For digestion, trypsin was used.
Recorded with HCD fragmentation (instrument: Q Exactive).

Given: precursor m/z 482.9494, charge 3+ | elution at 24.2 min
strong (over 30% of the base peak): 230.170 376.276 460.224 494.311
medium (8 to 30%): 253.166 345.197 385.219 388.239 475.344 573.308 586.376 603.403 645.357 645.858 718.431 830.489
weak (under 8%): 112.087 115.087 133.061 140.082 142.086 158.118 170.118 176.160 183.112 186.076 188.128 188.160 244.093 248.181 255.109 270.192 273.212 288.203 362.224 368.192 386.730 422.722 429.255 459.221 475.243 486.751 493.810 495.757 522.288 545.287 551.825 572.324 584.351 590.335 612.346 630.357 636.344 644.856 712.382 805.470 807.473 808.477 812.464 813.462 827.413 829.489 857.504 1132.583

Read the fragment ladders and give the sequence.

Given a precursor m/z of 482.9494 and a charge of 3+, the neutral mass equals 1445.826 Da.

Here is the y series, read from the C-terminus and starting from water plus a proton (19.018):
y1 376.276: +357.258 = K(+229.16)
y2 475.344: +99.068 = V
y3 603.403: +128.059 = Q
y4 718.431: +115.028 = D
Step from the final y ion to the whole peptide (MH+): 728.40 = unidentified residues

b series, read from the N-terminus, beginning at a proton (1.007):
b1 345.197: +344.190 = D with the terminal +229.16
b2 460.224: +115.027 = D
b3 573.308: +113.084 = L/I

Given the precursor mass, the b ion at 573.308 and the y ion at 718.431 break bonds that are 156.10 apart: R

Match = (tmt)-DDIRDQVK(tmt), mass (calc.) = 1445.824 Da. The ladders do not distinguish L from I.

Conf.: 0.99
Interpreted peaks:
Imm-R-NH3	112.087
intact tag	230.170
int DQ	244.093
int IR	270.192
b_1	345.197
y_1	376.276
int DIR	385.219
b_5^2+	422.722
y_5-NH3^2+	429.255
b_2	460.224
y_2	475.344
b_6^2+	486.751
y_6^2+	494.311
y_7^2+	551.825
b_3	573.308
y_3-NH3	586.376
y_3	603.403
b_4-NH3	712.382
y_4	718.431
b_5-NH3	827.413
y_5-NH3	857.504